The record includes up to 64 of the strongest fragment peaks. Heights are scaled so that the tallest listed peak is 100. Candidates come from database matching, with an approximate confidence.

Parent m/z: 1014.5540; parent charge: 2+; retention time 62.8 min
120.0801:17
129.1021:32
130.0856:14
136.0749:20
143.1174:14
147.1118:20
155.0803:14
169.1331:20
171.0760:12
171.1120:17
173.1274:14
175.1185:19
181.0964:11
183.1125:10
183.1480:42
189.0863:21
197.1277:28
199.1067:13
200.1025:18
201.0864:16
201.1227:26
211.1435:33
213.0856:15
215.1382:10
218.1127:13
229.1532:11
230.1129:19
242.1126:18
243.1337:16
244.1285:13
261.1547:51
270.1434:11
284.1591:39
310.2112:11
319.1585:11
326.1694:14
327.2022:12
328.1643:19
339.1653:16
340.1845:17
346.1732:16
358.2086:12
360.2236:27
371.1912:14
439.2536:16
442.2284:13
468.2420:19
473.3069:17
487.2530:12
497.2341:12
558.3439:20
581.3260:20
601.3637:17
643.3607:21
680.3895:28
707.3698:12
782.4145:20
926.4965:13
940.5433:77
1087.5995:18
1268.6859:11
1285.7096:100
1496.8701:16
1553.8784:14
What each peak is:
147.1118	y1
261.1547	y2
360.2236	y3
473.3069	y4
601.3637	y5
940.5433	y8
1285.7096	y11
643.3607	y11++
189.0863	b2
129.1021	y1-H2O
130.0856	y1-NH3
244.1285	y2-NH3
1268.6859	y11-NH3
171.0760	b2-H2O
284.1591	b3-H2O
371.1912	b4-H2O
242.1126	int(SGP)
327.2022	int(LVN)
328.1643	int(PTF-H2O)
340.1845	int(PLE)
346.1732	int(PTF)
358.2086	int(FPL)
468.2420	int(PLEQ)
487.2530	int(FPLE)
581.3260	int(PLEQL)
120.0801	imm. F
ID: TSLSSGPLPTFPLEQLVNK (prob. 0.99)
Calculated monoisotopic mass: 2027.0939 Da; Bond coverage: 8 of 18; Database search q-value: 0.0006; Source protein: Villin-1 (Vil1, Q62468); Location: 757-775; Species: Mus musculus; Neutral mass: 2027.093 Da; Specificity: one end was not made by the enzyme; Order taken from the database: T1-S2, L3-L8, P9-F11, P12-E14

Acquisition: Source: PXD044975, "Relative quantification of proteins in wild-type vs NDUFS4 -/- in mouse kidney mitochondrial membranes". Origin (species): Mus musculus. Proteins were proteolysed with trypsin. Acquisition: HCD on Q Exactive HF.